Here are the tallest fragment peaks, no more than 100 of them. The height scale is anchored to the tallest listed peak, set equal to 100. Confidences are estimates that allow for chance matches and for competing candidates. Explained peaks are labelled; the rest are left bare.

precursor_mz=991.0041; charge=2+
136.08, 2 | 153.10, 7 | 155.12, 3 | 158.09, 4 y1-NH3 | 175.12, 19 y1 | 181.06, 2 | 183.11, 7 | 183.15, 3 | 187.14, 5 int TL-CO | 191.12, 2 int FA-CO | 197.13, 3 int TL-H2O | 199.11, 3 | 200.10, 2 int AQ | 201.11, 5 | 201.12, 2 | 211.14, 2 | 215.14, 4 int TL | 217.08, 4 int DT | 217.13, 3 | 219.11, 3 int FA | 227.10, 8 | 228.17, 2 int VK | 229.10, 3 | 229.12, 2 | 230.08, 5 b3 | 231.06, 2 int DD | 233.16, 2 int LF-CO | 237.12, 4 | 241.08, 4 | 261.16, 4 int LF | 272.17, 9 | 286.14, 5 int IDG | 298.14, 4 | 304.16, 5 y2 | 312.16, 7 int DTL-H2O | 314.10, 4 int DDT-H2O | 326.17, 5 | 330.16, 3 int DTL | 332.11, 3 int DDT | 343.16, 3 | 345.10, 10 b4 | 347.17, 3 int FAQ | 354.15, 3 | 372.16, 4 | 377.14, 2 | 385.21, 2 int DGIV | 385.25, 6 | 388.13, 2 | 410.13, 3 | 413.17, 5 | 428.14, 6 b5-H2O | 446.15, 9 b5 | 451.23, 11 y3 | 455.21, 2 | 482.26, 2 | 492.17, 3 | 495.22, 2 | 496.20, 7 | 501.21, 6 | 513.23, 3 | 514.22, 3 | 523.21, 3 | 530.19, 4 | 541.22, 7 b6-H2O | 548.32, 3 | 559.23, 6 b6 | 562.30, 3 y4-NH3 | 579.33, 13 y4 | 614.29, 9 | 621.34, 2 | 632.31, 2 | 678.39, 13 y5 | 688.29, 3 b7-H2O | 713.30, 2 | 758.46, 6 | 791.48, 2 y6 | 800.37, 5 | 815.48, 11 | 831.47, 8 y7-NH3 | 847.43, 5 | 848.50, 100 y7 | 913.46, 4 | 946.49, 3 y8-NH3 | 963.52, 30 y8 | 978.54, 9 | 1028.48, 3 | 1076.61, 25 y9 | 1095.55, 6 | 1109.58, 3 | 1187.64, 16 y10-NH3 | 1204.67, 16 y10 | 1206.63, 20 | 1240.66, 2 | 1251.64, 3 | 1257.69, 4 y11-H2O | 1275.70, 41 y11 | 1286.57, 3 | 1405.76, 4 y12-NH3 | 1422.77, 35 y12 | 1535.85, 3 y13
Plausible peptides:
1. GGDDTLFAQIDGIVKFER - 0.99
Calculated mass: 1979.9953 Da
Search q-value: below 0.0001
Precursor neutral mass: 1979.994 Da
Probably co-isolated: EVPFGSDGVFTPEAFVER, 2+, precursor 991.98. Ions: b2 229.12, b3 326.17, y5 621.34, y7 847.43, y9 1095.55, y11 1251.64

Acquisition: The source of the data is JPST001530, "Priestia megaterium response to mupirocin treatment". Sampled organism(s): Priestia megaterium NBRC 15308 = ATCC 14581. Recorded for this sample: strain: NBRC 15308 (ATCC 14581). The proteins underwent trypsin digestion. Instrument of acquisition: Q Exactive.